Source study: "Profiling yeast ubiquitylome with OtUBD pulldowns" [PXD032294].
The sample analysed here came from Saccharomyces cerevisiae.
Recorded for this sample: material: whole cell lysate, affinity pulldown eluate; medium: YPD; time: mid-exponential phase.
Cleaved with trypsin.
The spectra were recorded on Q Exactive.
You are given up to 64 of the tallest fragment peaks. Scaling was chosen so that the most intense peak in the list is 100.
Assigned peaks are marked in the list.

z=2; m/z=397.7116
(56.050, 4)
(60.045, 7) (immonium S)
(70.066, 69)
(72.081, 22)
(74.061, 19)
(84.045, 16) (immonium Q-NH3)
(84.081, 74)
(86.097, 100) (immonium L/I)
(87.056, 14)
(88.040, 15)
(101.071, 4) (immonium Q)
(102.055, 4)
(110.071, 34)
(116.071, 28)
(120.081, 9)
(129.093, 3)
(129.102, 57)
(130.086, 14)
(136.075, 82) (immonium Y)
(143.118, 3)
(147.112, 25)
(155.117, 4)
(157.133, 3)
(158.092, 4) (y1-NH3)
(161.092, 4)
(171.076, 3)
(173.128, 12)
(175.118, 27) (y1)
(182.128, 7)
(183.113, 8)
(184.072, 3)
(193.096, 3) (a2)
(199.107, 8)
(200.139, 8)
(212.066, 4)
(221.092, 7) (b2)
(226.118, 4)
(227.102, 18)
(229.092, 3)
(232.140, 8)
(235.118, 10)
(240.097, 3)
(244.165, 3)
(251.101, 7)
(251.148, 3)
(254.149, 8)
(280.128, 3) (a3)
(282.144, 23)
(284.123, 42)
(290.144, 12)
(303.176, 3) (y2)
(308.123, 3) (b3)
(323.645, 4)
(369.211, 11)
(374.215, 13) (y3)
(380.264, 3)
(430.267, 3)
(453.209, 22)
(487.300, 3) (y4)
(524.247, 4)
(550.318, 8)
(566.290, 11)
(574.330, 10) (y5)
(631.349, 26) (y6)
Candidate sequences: {"YGSLAQR": 0.99}
Molecular formula: C34H55N11O11
Mass error: +0.5 ppm
Matched intensity: 32%
Backbone bonds with an ion: 6 of 6
Organism: Saccharomyces cerevisiae